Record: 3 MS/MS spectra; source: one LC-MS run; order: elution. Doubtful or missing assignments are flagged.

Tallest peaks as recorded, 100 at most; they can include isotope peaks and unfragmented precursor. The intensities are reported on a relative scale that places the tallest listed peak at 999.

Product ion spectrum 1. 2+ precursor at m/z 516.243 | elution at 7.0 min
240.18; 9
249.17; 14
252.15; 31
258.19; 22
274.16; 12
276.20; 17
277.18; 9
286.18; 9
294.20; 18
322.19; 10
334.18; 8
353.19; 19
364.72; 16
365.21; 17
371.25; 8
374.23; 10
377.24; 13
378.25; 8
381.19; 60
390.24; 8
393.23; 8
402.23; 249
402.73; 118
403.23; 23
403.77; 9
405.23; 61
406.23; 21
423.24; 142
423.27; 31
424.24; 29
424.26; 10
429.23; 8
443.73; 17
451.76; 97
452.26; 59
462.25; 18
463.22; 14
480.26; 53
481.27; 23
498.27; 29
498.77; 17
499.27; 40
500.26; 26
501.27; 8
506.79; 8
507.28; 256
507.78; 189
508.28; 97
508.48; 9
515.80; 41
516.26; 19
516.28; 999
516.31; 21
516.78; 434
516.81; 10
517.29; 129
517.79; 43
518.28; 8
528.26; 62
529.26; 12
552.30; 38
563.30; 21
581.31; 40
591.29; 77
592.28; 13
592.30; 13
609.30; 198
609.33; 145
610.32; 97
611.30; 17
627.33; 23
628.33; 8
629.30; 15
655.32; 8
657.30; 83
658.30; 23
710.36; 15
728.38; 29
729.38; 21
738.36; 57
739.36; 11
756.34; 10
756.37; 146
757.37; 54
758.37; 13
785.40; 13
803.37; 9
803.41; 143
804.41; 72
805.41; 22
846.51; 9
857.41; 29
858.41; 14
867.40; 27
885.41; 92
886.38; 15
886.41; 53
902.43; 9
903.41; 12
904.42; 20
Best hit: EVH[+57.0215]GEFEK
Conf.: moderate, 75%
Close rivals: other (very low, 25%)
Fragment matches: y2-H2O = 258.19, y2 = 276.20, y6(2+) = 402.23, b3 or y3 = 423.24, y7(2+) = 451.76, b4-H2O = 462.25, b4 = 480.26, b4 iso1 = 481.27, precursor-H2O(2+) = 507.28, y4 = 552.30, a5 = 581.31, b5-H2O = 591.29, y5 = 609.30, a6 = 728.38, b6-H2O = 738.36, b6-H2O iso1 = 739.36, b6 = 756.37, b6 iso1 = 757.37, y6-H2O = 785.40, y6 = 803.41, y6 iso1 = 804.41, a7 = 857.41, b7-H2O = 867.40, b7 = 885.41, b7 iso1 = 886.38, y7 = 902.43

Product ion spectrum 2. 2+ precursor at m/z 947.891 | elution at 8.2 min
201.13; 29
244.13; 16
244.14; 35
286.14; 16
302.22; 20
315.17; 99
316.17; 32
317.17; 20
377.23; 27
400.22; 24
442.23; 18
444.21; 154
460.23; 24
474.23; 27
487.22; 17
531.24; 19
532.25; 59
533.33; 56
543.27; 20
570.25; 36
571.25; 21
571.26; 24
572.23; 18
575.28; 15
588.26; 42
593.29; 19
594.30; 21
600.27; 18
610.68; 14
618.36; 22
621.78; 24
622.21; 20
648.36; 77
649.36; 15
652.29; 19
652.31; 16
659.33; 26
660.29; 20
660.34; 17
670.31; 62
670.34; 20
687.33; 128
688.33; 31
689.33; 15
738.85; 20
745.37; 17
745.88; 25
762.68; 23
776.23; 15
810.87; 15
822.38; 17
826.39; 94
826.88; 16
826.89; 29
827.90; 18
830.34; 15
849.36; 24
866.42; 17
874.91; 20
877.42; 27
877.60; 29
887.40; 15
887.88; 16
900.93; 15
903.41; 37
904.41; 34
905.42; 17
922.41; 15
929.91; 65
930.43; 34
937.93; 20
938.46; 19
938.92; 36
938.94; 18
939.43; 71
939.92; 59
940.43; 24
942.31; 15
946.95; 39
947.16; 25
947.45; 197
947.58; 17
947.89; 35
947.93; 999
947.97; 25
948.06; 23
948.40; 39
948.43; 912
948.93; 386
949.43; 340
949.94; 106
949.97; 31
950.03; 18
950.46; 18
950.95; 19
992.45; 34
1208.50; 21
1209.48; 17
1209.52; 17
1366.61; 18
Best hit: NEAESGVSEDNDN[+0.9840]GSLEK
Conf.: very high, 98%
Calculated monoisotopic mass: 1893.7712 Da
Bond coverage: 10 of 17
Organism: Saccharomyces cerevisiae
Fragment matches: b2 = 244.14, b3 = 315.17, b4 = 444.21, b5 = 531.24, y5 = 533.33, b6-H2O = 570.25, b6 = 588.26, y6 = 648.36, y6 iso1 = 649.36, a7 = 659.33, b7-NH3 = 670.31, b7 = 687.33, b7 iso1 = 688.33, y7-H2O = 745.37, y16(2+) = 826.39, y8 = 877.42, b9 = 903.41, precursor-H2O(2+) = 938.92, y9 = 992.45, y11 = 1208.50, y11 iso1 = 1209.48

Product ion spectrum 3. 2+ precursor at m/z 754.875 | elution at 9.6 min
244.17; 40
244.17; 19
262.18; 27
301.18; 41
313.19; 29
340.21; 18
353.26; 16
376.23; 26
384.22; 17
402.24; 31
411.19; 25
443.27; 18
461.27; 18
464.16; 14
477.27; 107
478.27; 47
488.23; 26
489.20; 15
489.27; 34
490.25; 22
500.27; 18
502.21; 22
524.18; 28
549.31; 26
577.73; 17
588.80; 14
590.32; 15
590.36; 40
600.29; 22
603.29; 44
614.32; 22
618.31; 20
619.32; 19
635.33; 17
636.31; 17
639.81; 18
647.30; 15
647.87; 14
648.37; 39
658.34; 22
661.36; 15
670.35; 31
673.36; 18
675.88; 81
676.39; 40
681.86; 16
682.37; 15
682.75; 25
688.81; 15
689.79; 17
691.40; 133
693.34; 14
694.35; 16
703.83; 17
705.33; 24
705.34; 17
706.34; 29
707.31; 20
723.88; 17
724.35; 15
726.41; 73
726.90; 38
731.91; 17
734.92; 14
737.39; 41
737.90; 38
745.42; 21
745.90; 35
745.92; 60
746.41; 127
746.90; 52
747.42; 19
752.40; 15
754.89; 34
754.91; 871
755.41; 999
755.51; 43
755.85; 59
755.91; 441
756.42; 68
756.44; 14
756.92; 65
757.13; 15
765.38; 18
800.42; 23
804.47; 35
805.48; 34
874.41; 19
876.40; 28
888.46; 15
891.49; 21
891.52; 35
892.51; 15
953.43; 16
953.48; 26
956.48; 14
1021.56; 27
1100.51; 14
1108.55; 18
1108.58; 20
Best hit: GTGK[+58.0055]SESITITNDK
Conf.: moderate, 75%
Close rivals: other (very low, 25%)
Fragment matches: y2 = 262.18, y3 = 376.23, b4-H2O = 384.22, b4 = 402.24, a5 = 461.27, y4 = 477.27, b5 = 489.27, y5 = 590.36, b6-H2O = 600.29, b6 = 618.31, y12(2+) = 675.88, y6 = 691.40, b7 = 705.33, y13(2+) = 726.41, precursor-H2O(2+) = 745.92, b8-H2O = 800.42, y7 = 804.47, y8 = 891.52, y8 iso1 = 892.51

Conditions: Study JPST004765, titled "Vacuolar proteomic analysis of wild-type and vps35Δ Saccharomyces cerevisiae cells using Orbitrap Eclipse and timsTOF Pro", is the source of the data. Sample: Saccharomyces cerevisiae. Sample details: strain: BY4741; material: isolated vacuoles; genotype: vps35 deletion; time: stationary phase. Protease for the digest: trypsin. Fragments were measured at unit resolution, so match them within 0.5 m/z.